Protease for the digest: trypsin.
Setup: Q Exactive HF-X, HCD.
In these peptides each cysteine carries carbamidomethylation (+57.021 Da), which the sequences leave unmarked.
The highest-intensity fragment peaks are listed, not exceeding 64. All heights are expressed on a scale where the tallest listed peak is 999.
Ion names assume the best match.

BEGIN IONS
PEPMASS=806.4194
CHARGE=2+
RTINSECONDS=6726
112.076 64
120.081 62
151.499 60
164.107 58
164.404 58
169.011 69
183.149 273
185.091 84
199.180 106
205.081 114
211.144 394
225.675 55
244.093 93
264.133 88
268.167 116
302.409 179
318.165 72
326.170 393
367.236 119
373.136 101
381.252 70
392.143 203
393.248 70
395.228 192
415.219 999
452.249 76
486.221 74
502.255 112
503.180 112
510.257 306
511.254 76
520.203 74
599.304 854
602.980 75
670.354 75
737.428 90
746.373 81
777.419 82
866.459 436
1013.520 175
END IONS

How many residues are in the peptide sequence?
Peptide length = 15 residues.

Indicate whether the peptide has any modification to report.
Modifications to report: none.

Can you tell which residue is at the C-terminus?
Residue: alanine (A).

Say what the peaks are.
205.081  y2 +DA
318.165  y3 +L
415.219  y4 +P
502.255  y5 +S
866.459  y9
599.304  b5
746.373  b6 +F
1013.520  b9 +PGI
452.249  b4-H2O
199.180  a2
183.149  internal-IP-CO
185.091  internal-PS
211.144  internal-IP
244.093  internal-QD
268.167  internal-PGI
326.170  internal-PLD
373.136  internal-QDE
392.143  internal-DEF
395.228  internal-IPSP
486.221  internal-LQDE
510.257  internal-PSPLD
520.203  internal-QDEF
120.081  imm(F)

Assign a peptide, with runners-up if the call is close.
LLQDEFPGIPSPLDA
Probability: 0.99
Next best: n/a

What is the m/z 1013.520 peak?
The identity of the m/z 1013.520 peak is b9: the first 9 residues (LLQDEFPGI), charge 1+.

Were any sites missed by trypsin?
Count: 0.

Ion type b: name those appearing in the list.
b5, b6 and b9.